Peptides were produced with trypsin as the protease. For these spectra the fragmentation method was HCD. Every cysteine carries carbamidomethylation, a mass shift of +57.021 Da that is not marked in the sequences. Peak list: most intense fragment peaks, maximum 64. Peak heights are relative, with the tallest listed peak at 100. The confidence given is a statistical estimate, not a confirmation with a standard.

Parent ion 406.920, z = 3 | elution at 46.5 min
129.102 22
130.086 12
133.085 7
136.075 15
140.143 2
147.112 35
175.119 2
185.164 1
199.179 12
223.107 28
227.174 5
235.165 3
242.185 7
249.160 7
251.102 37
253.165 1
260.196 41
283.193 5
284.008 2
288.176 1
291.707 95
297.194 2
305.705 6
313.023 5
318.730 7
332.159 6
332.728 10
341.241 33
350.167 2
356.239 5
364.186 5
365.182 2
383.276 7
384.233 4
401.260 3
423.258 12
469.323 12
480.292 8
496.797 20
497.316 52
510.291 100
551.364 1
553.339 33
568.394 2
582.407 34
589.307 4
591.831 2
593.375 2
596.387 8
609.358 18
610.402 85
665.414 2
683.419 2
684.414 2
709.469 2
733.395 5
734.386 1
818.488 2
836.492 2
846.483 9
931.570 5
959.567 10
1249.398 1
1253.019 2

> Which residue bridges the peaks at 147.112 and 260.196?
The gap equals 113.084 and corresponds to leucine or isoleucine (L/I), which has a residue mass of 113.084.

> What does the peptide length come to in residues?
It has 10 residues.

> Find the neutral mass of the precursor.
Take the m/z, subtract 1.00728, multiply what remains by 3, and you get 1217.738 Da.

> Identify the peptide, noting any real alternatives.
LLRNLVSYLK (strong)

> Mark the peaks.
ion	m/z
y1-18	129.102
y1-17	130.086
Y immonium	136.075
y1	147.112
a2	199.179
int. SY-28	223.107
b2	227.174
y2-18	242.185
b4(2+)	249.160
int. SY	251.102
y2	260.196
b5-17(2+)	297.194
b5(2+)	305.705
int. VSY-18	332.159
int. VSY	350.167
int. SYL	364.186
b3	383.276
int. LRN	384.233
y3	423.258
a4	469.323
y8(2+)	496.797
b4	497.316
y4	510.291
y9(2+)	553.339
a5	582.407
b5-17	593.375
y5	609.358
b5	610.402
b6	709.469
y7	836.492
a8	931.570
b8	959.567

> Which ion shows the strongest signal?
The ion observed at m/z 510.291 is y4. It represents the last 4 residues (SYLK), charge 1+.